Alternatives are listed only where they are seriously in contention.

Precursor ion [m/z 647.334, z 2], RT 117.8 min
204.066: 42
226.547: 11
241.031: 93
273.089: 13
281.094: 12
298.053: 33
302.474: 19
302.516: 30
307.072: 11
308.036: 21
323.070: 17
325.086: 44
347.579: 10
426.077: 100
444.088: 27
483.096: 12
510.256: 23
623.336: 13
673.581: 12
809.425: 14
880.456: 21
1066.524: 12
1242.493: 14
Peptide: LNWAWISFEK
Reliability: fairly confident
PTMs: none
Theoretical neutral mass: 1292.6554 Da
Bond coverage: 5 of 9
Organism: Homo sapiens
Peak labels:
510.256	y4
880.456	y7
809.425	y6
623.336	y5
1066.524	y8

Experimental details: The biological material was derived from Homo sapiens. Proteins were digested with trypsin. Precursor fragmentation: HCD.